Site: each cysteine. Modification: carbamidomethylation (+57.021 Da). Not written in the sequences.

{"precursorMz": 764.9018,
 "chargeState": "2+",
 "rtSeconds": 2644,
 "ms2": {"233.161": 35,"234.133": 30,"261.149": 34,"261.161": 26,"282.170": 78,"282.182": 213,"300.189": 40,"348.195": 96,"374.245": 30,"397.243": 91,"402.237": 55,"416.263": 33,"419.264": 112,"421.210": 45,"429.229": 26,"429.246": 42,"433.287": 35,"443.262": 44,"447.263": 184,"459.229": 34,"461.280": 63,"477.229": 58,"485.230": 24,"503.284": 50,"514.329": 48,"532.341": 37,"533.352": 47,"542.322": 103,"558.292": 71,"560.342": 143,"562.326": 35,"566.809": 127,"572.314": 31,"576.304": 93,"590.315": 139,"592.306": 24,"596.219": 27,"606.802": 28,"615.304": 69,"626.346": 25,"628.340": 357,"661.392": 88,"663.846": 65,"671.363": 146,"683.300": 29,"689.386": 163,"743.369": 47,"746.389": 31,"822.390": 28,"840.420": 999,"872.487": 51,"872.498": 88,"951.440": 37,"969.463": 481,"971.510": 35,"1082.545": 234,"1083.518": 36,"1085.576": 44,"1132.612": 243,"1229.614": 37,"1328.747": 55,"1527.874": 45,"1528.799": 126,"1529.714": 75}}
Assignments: y3 (416.26), y5 (628.34), y6 (743.37), y7 (840.42), y8 (969.46), y8(2+) (485.23), y9 (1082.55), y10 (1229.61), y10(2+) (615.30), b3 (300.19), b4 (447.26), b5 (560.34), b6 (689.39), y8-H2O (951.44), y10-NH3(2+) (606.80), b3-H2O (282.18), b4-H2O (429.25), a4 (419.26), a6 (661.39), parent (1528.80), LF internal (261.16), LFI internal (374.25), LFIE internal (503.28)
Candidates:
1. VSLFIEPDPDQIR 99%
Modifications: none
Elemental formula: C69H109N17O22
Monoisotopic mass: 1527.7933 Da
Share of listed intensity explained: 59%
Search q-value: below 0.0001
Measured neutral mass: 1527.789 Da

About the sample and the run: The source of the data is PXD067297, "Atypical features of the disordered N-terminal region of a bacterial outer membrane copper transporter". The sample originates from Caulobacter vibrioides NA1000. Sample conditions: strain: NA1000; medium: PYE. Digestion was done with trypsin. The measurements were made on timsTOF Pro.